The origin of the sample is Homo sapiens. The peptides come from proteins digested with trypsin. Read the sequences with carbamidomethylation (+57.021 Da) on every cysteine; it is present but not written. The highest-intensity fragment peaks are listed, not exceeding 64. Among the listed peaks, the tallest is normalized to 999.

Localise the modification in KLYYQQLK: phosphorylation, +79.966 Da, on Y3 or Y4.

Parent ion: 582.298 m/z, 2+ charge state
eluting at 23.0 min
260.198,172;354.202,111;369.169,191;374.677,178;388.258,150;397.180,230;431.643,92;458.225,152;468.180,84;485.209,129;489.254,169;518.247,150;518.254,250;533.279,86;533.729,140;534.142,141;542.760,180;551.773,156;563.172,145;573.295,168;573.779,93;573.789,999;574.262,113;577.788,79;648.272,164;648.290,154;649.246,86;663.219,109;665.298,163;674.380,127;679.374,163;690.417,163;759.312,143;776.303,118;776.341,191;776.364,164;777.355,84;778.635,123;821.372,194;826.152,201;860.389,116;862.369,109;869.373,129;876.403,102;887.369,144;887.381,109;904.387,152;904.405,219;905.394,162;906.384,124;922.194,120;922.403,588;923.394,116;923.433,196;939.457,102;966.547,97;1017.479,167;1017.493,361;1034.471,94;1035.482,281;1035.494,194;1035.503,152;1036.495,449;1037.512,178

Putting the modification on Y3 matches b_3 at 485.209 and y_5 at 679.374; putting it on Y4 does not. Y3 bears the modification, and the peptide is KLY[Phospho]YQQLK.

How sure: 99%
Peaks accounted for: 260.198 y_2 +LK | 388.258 y_3 +Q | 679.374 y_5 +YQ | 922.403 y_6 +Y[Phospho] | 1035.494 y_7 +L | 518.247 y_7++ | 485.209 b_3 +KLY[Phospho] | 648.272 b_4 +Y | 776.341 b_5 +Q | 904.405 b_6 +Q | 1017.479 b_7 +L | 905.394 y_6-NH3 | 759.312 b_5-NH3 | 887.369 b_6-NH3 | 876.403 a_6 | 573.295 prec-H2O++ | 573.779 prec-NH3++ | 663.219 int(Y[Phospho]YQQ)